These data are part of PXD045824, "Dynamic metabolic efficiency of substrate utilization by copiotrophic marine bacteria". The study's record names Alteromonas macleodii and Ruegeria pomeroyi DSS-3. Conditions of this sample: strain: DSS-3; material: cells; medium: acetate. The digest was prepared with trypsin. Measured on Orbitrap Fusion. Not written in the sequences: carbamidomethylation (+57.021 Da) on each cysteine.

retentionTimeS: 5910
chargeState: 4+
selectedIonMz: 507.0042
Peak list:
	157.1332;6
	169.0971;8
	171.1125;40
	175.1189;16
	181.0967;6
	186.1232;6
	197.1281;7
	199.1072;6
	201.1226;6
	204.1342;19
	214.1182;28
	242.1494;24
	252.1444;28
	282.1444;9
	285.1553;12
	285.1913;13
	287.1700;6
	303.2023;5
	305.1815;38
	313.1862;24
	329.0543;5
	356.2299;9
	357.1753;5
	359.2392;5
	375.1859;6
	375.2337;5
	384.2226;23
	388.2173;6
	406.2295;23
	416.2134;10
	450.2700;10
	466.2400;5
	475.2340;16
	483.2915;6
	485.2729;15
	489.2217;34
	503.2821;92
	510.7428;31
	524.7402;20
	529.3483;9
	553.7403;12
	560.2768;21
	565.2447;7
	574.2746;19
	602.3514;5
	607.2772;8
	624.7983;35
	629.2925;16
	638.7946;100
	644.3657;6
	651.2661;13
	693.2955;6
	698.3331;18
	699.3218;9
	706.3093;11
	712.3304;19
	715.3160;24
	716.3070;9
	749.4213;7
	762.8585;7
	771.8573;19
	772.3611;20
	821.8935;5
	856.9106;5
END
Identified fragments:
b2: 171.1125
internal-PT-18: 181.0967
y2-18: 186.1232
internal-VP: 197.1281
internal-PT: 199.1072
y2: 204.1342
internal-AAA: 214.1182
b3: 242.1494
y5^2: 252.1444
internal-NAV: 285.1553
a4: 285.1913
y3-18: 287.1700
y3: 305.1815
b4: 313.1862
a5: 356.2299
internal-PTTG: 357.1753
b5: 384.2226
y4-18: 388.2173
y4: 406.2295
b6: 483.2915
y5-18: 485.2729
y5: 503.2821
y6: 602.3514
y14-18^2: 706.3093
y14^2: 715.3160
y7: 749.4213
y15-18^2: 762.8585
y15^2: 771.8573
y15^2+i: 772.3611
y17^2: 856.9106
ID: AVAAAVLGDGNAVEFVPTTGK with a calcium ion in place of two protons (+37.947 Da) (unlocalised) - probable
Source protein: Glutamate/glutamine/aspartate/asparagine ABC transporter, periplasmic substrate-binding protein (SPO0519, Q5LW24)
Protein's organism: Ruegeria pomeroyi